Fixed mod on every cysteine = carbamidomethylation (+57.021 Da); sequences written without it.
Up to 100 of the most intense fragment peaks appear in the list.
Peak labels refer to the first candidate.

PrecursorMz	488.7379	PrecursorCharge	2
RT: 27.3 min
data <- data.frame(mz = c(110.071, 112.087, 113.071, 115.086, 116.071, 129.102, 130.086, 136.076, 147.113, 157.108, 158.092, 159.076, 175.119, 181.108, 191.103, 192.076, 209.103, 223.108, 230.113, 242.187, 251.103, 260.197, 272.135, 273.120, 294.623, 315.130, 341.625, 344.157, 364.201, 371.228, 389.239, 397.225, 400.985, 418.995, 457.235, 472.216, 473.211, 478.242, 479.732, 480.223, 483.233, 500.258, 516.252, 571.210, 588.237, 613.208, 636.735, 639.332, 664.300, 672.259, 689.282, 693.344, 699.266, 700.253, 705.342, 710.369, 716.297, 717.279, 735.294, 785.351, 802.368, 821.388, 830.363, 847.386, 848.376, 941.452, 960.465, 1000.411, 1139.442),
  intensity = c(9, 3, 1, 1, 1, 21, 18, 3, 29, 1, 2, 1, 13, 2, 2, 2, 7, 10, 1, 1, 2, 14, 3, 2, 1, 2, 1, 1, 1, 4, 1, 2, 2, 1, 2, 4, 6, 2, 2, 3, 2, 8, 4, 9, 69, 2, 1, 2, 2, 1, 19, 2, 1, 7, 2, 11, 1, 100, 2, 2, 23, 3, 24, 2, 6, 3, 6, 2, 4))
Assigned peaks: y1 +K 147.11 | y2 +L 260.20 | y3 +E 389.24 | y6 +SND 705.34 | b2 +RD 272.14 | b4 +SN 473.21 | b5 +D 588.24 | b5 2+ 294.62 | b6 +E 717.28 | b7 +L 830.36 | y1-H2O 129.10 | y1-NH3 130.09 | y2-H2O 242.19 | y3-H2O 371.23 | b5-NH3 571.21 | b6-H2O 699.27 | b6-NH3 700.25 | a6 689.28 | a7 802.37 | p-H2O 2+ 479.73 | p-NH3 2+ 480.22 | imm R-NH3 112.09
Call: RDSNDELK, probability 99%
PTMs: none; Formula: C38H65N13O17; Calculated monoisotopic mass: 975.4621 Da; Measured neutral mass: 975.461 Da; Order not fixed by the main ion series: R1-D2, S3-N4

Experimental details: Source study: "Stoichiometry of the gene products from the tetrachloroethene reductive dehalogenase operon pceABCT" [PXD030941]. Sonication lysis, ultracentrifugation into soluble and membrane fractions, RapiGest, reduction/alkylation, Trypsin/LysC digestion, C18 stage tip; nanoLC C18 150 min gradient on Orbitrap Exploris 480, DDA top10 HCD. Peptides were generated by digestion with trypsin. Instrument = Orbitrap Exploris 480.